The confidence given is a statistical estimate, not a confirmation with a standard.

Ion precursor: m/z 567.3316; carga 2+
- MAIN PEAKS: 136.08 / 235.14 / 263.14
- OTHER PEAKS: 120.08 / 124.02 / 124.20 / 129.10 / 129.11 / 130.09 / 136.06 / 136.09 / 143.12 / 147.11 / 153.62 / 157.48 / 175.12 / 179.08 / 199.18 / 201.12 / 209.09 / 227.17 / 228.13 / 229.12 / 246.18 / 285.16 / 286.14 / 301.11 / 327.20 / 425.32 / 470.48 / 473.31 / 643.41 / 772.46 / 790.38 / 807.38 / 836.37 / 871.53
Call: VYVEGINLVK
Chance of being right: 99%
Mass error: -0.5 ppm
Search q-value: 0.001
Observed mass: 1132.649 Da
Identified fragments: 129.10 y1-H2O; 130.09 y1-NH3; 136.08 Imm-Y; 147.11 y1; 201.12 internal VE-CO; 228.13 internal IN; 229.12 internal VE; 235.14 a2; 246.18 y2; 263.14 b2; 285.16 internal GIN; 286.14 internal VEG; 327.20 internal NLV; 473.31 y4; 643.41 y6; 772.46 y7; 871.53 y8

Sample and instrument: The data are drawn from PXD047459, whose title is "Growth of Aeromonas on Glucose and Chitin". The study covers Aeromonas bestiarum and Aeromonas rivuli. Cell pellets were lysed with beads and sonication; proteins from cells or supernatant were TCA precipitated, reduced, alkylated and trypsin digested, then HLB desalted. NanoLC C18 with a 240 min gradient on a Q Exactive Plus, DDA top10 HCD, duplicate injections. Experimental condition: strain: DSM 13956; material: culture supernatant (secretome); medium: M9 minimal medium with amorphous chitin 0.5 g/L. Proteins were subjected to digestion with trypsin. The peptide ions were fragmented by HCD.